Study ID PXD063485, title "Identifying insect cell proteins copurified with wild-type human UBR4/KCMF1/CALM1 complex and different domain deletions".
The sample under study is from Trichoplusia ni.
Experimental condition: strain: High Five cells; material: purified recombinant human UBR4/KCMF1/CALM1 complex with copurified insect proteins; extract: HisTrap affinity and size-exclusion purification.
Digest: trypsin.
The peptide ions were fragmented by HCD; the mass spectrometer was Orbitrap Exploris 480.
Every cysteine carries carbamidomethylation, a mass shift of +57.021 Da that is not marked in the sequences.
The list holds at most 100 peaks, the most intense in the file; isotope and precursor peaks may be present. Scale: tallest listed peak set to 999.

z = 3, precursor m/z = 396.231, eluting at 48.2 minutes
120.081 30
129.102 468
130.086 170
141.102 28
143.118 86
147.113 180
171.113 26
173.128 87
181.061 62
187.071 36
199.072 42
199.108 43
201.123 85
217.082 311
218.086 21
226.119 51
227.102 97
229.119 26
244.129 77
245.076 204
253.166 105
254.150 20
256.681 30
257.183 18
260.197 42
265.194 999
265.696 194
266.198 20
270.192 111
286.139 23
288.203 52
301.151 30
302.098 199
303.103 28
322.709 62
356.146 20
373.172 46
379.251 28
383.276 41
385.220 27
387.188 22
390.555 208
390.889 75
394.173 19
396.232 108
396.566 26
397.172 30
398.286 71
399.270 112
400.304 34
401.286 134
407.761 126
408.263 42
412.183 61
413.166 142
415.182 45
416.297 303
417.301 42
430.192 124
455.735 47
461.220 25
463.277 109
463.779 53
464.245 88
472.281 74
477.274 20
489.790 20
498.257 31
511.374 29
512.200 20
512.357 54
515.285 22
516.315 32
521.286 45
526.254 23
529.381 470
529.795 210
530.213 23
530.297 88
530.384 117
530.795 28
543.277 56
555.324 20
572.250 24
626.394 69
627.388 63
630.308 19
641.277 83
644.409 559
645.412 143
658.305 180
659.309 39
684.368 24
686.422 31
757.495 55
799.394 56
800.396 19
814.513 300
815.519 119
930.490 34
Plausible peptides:
- KDEGLDIRLK 99%
Modified residues: none; Chemical formula: C51H91N15O17; Explained intensity: 87%; Backbone bonds with an ion: 9 of 9; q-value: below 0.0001
Assignments: 265.194 [y4(2+)]; 644.409 [y5]; 529.381 [y4]; 129.102 [y1-H2O]; 217.082 [int(DE-CO)]; 416.297 [y3]; 814.513 [y7]; 529.795 [y9(2+)]; 390.555 [p-NH3(3+)]; 245.076 [int(DE)]; 302.098 [int(DEG)]; 265.696 [y4(2+) 13C]; 147.113 [y1]; 658.305 [b6]; 130.086 [y1-NH3]; 645.412 [y5 13C]; 413.166 [b4-NH3]; 407.761 [y7(2+)]; 430.192 [b4]; 815.519 [y7 13C]; 399.270 [y3-NH3]; 270.192 [int(IR)]; 463.277 [y8-H2O(2+)]; 396.232 [p(3+)]; 227.102 [b2-NH3]; 530.297 [y9(2+) 13C]; 464.245 [b8(2+)]; 143.118 [int(GL-CO)]; 201.123 [int(LD-CO)]; 641.277 [b6-NH3]; 244.129 [b2]; 390.889 [p-NH3(3+) 13C]; 472.281 [y8(2+)]; 398.286 [y3-H2O]; 626.394 [y5-H2O]; 627.388 [y5-NH3]; 322.709 [y5(2+)]; 412.183 [b4-H2O]; 543.277 [b5]; 757.495 [y6]; 512.357 [y4-NH3]; 463.779 [y8-H2O(2+) 13C]; 226.119 [b2-H2O]; 455.735 [b8-NH3(2+)]; 373.172 [b3]; 415.182 [int(DEGL)]; 521.286 [y9-NH3(2+)]; 260.197 [y2]; 417.301 [y3 13C]; 408.263 [y7(2+) 13C]; 383.276 [int(IRL)]; 659.309 [b6 13C]; 187.071 [int(EG)]; 256.681 [y4-NH3(2+)]; 511.374 [y4-H2O]; 530.795 [y9(2+) 13C2]; 379.251 [y6(2+)]; 303.103 [int(DEG) 13C]; 385.220 [int(DIR)]; 396.566 [p(3+) 13C]; 171.113 [int(GL)]; 229.119 [int(LD)]; 286.139 [int(GLD)]; 526.254 [b5-NH3]; 515.285 [a5]; 218.086 [int(DE-CO) 13C]; 356.146 [b3-NH3]; 266.198 [y4(2+) 13C2]; 630.308 [a6]; 257.183 [y4-NH3(2+) 13C]